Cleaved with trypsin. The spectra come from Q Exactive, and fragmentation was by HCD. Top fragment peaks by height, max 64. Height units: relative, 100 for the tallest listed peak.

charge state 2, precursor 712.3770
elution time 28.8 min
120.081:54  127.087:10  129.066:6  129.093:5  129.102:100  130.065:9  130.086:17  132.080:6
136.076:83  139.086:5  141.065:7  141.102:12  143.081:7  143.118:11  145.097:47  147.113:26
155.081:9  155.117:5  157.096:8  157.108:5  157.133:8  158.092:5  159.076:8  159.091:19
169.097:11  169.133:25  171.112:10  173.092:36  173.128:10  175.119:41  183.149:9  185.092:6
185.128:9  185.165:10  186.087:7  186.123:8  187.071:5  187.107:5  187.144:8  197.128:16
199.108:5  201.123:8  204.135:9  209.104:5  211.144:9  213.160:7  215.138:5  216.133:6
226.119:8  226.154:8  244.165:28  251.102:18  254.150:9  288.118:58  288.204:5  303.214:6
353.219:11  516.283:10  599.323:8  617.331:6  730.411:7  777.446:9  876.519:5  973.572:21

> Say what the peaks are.
147.11 (y1), 244.17 (y2), 777.45 (y7), 876.52 (y8), 973.57 (y9), 173.09 (b2), 288.12 (b3), 129.10 (y1-H2O), 130.09 (y1-NH3), 226.15 (y2-H2O), 617.33 (y11-H2O++), 155.08 (b2-H2O), 145.10 (a2), 254.15 (internal PVG), 353.22 (internal PVGV), 516.28 (internal PVGVY), 136.08 (imm Y)

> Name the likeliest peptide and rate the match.
TADYPVGVYTLPK
Conf.: confident, 99%